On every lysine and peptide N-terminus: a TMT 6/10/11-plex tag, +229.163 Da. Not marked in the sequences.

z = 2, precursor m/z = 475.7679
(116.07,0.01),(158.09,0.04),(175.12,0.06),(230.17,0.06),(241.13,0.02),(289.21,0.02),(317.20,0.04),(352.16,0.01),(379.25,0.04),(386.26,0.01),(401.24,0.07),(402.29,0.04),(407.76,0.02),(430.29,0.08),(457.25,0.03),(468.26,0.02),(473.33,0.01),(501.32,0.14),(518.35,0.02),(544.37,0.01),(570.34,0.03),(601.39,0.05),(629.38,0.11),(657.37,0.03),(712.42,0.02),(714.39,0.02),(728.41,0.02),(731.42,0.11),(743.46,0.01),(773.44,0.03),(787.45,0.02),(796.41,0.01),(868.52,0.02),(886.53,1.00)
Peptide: SIAAGM[+15.9949]R
Estimated probability: 98%
PTMs: oxidation on M6; Molecular formula: C36[13C]4H72N11[15N]O12S; Share of listed intensity explained: 32%; Bonds covered: 5 of 6; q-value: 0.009; Protein match: Solute carrier family 35 member F3 (SLC35F3, A0A8C0Q1B3); Precursor neutral mass: 949.521 Da; Order not shown by the fragments: A4-G5
Interpreted peaks:
y1-17 158.09
y1 175.12
whole tag 230.17
a1 289.21
b1 317.20
a2 402.29
b2 430.29
y5-64 457.25
a3 473.33
b3 501.32
y6-64 570.34
a5 601.39
b5 629.38
b6-64 712.42

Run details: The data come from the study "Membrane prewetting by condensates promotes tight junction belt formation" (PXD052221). Origin (species): Canis lupus familiaris. Recorded for this sample: strain: MDCK-II. Proteins were subjected to digestion with trypsin. The peptides were measured on Orbitrap Fusion Lumos.